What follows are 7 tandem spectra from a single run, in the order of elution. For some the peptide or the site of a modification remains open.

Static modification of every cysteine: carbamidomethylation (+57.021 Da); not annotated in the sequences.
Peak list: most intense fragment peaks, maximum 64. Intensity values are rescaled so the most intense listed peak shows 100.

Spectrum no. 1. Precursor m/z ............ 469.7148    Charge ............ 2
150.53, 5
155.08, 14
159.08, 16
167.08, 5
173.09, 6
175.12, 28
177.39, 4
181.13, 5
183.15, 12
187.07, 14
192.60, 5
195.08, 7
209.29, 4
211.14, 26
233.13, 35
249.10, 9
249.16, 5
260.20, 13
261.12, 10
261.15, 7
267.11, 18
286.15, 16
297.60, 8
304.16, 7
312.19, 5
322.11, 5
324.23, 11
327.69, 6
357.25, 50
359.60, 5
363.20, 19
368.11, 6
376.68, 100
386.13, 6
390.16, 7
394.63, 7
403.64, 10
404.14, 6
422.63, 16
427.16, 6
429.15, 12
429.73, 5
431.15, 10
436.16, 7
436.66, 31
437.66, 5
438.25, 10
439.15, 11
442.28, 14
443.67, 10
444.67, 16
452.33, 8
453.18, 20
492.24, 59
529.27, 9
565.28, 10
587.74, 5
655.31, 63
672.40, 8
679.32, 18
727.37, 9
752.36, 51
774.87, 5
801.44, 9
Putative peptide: ADPYETSR
Match confidence: confident, 99%
Assigned peaks: 159.08 (a2), 175.12 (y1), 187.07 (b2), 363.20 (y3), 376.68 (y6^2), 390.16 (internal PYE), 492.24 (y4), 655.31 (y5), 752.36 (y6)

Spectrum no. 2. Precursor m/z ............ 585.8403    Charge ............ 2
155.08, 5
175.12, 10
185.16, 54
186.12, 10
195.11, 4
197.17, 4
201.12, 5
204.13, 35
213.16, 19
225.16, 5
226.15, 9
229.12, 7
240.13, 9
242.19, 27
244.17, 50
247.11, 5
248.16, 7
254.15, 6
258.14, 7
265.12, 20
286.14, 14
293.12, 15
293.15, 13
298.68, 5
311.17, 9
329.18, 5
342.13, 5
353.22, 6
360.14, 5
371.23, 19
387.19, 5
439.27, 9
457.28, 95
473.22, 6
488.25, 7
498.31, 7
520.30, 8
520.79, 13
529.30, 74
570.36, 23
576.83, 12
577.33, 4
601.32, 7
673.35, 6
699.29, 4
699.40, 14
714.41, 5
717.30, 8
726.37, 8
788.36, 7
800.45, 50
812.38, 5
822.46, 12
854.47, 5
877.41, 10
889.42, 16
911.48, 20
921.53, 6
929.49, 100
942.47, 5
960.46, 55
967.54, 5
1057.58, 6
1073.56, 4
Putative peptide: IKETELPGVGK
Match confidence: confident, 99%
Assigned peaks: 155.08 (internal PG), 186.12 (y2-H2O), 204.13 (y2), 225.16 (b2-NH3), 240.13 (internal KE-H2O), 242.19 (b2), 254.15 (internal PGV), 258.14 (internal KE), 311.17 (internal PGVG), 342.13 (internal ETE-H2O), 353.22 (b3-H2O), 360.14 (internal ETE), 371.23 (b3), 457.28 (y5), 473.22 (internal ETEL), 520.30 (y10-H2O^2), 520.79 (y10-NH3^2), 529.30 (y10^2), 570.36 (y6), 576.83 (prec-H2O^2), 577.33 (prec-NH3^2), 601.32 (b5), 699.40 (y7), 714.41 (b6), 800.45 (y8), 911.48 (y9-H2O), 929.49 (y9), 967.54 (b9), 1057.58 (y10)

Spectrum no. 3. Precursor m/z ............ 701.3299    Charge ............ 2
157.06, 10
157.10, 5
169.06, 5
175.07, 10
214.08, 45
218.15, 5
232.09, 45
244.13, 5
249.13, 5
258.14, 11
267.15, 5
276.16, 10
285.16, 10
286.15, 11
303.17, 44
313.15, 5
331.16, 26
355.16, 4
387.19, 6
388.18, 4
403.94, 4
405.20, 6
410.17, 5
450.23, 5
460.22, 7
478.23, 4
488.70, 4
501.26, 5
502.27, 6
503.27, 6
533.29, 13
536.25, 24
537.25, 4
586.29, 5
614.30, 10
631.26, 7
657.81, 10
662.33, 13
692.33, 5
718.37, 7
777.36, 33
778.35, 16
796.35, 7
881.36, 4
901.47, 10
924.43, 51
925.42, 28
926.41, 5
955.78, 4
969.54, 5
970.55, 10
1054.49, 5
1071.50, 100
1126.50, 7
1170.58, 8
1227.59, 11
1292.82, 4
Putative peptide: SSGVFFDEKEEK
Match confidence: confident, 99%
Assigned peaks: 157.06 (b2-H2O), 157.10 (internal GV), 175.07 (b2), 214.08 (b3-H2O), 232.09 (b3), 244.13 (internal SGV), 258.14 (y2-H2O), 276.16 (y2), 303.17 (a4), 313.15 (b4-H2O), 331.16 (b4), 387.19 (y3-H2O), 405.20 (y3), 410.17 (internal FFD), 450.23 (a5), 460.22 (b5-H2O), 478.23 (b5), 533.29 (y4), 536.25 (y8^2), 614.30 (y10^2), 657.81 (y11^2), 662.33 (y5), 692.33 (prec-H2O^2), 777.36 (y6), 924.43 (y7), 1054.49 (y8-NH3), 1071.50 (y8), 1126.50 (b10), 1170.58 (y9), 1227.59 (y10)

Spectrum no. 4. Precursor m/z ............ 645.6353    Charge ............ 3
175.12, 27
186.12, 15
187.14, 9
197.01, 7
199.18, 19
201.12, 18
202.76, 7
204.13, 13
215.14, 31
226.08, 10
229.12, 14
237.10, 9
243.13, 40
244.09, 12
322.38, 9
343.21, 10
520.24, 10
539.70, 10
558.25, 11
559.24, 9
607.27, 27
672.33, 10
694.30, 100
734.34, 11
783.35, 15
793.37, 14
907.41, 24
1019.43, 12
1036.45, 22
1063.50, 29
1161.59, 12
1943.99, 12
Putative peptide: IEVSNEQVENVSSSEER
Match confidence: confident, 99%
Assigned peaks: 175.12 (y1), 201.12 (internal EV-CO), 215.14 (a2), 226.08 (internal NE-H2O), 229.12 (internal EV), 243.13 (b2), 244.09 (internal NE), 520.24 (y4), 607.27 (y5), 672.33 (b6), 694.30 (y6), 783.35 (b7-NH3), 793.37 (y7), 907.41 (y8), 1019.43 (y9-NH3), 1036.45 (y9)

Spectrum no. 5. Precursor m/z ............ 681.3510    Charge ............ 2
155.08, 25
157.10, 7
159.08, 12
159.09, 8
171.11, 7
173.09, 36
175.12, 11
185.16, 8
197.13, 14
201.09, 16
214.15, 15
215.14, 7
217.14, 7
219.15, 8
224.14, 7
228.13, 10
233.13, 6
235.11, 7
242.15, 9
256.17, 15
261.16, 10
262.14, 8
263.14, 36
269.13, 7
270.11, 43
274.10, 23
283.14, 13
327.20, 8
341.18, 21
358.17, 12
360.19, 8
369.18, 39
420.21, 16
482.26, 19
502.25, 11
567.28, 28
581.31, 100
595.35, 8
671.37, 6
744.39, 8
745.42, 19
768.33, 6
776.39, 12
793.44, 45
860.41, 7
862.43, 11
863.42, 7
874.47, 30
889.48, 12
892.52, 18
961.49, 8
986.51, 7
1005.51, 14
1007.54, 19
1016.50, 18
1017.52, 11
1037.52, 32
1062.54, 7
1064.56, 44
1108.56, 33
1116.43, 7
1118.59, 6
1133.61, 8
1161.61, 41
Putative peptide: AEPGDVILFSADK
Match confidence: confident, 99%
Assigned peaks: 173.09 (a2), 201.09 (b2), 262.14 (y2), 270.11 (internal PGD), 274.10 (internal SAD), 369.18 (internal PGDV), 420.21 (y4), 482.26 (internal PGDVI), 567.28 (y5), 581.31 (y11^2), 595.35 (internal PGDVIL), 793.44 (y7), 1007.54 (y9), 1064.56 (y10), 1161.61 (y11)

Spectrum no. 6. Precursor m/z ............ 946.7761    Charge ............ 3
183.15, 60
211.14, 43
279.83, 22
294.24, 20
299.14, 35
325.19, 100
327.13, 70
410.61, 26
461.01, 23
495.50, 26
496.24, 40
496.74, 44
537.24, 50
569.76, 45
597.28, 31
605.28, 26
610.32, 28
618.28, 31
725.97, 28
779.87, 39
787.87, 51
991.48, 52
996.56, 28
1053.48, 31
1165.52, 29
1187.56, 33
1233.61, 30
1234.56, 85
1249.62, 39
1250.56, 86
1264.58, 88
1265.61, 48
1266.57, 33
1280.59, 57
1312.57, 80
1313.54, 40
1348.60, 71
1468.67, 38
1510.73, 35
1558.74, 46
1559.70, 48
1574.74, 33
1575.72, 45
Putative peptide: NPHPNFAVGGMAAPINPESDTAINM[Oxidation]EK
Match confidence: unlikely, 35%
Not ruled out: NPHPNFAVGGM[Oxidation]AAPINPESDTAINMEK - unlikely, 25%
Assigned peaks under the best match: 325.19 (internal PIN), 496.24 (b10^2), 496.74 (b10^2+i), 537.24 (y4), 597.28 (b12^2), 787.87 (y14^2), 991.48 (b10), 1250.56 (y11), 1264.58 (b13), 1510.73 (y14-CH4SO), 1574.74 (y14)

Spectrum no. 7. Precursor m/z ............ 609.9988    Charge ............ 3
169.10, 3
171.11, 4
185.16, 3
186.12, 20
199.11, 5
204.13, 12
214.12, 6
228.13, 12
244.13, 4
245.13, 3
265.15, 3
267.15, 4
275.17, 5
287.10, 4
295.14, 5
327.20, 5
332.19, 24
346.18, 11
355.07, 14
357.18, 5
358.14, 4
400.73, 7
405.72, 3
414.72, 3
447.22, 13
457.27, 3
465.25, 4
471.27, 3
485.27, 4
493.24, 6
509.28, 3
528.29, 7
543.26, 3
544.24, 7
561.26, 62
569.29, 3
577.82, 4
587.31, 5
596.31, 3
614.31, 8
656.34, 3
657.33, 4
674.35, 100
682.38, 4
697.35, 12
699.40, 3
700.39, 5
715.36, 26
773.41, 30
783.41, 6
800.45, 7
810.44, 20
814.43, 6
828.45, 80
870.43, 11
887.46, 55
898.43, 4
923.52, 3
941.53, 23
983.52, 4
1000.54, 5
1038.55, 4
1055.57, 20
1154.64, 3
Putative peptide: AGIDKETLINVLNDGAGK
Match confidence: confident, 99%
Assigned peaks: 171.11 (internal GI), 186.12 (y2-H2O), 204.13 (y2), 214.12 (internal NV), 228.13 (internal IN), 244.13 (internal DK), 275.17 (y3), 287.10 (internal NDG), 327.20 (internal INV), 332.19 (y4), 357.18 (b4), 358.14 (internal NDGA), 405.72 (b8-H2O^2), 414.72 (b8^2), 447.22 (y5), 471.27 (b9^2), 485.27 (b5), 528.29 (b10^2), 543.26 (y6-H2O), 544.24 (y6-NH3), 561.26 (y6), 577.82 (b11^2), 596.31 (b6-H2O), 614.31 (b6), 656.34 (y7-H2O), 674.35 (y7), 682.38 (b13-H2O^2), 697.35 (b7-H2O), 715.36 (b7), 773.41 (y8), 800.45 (a8), 810.44 (b8-H2O), 828.45 (b8), 870.43 (y9-NH3), 887.46 (y9), 923.52 (b9-H2O), 941.53 (b9), 983.52 (y10-NH3), 1000.54 (y10), 1038.55 (b10-NH3), 1055.57 (b10), 1154.64 (b11)

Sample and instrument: Taxonomy: Aquifex aeolicus. Conditions of this sample: strain: VF5; material: cells; medium: SME mineral medium with thiosulfate under H2/CO2; time: late exponential phase; extract: total protein extract (5% SDS), S-Trap digestion. The proteins were cleaved with trypsin. MS/MS on Q Exactive, fragmentation by HCD.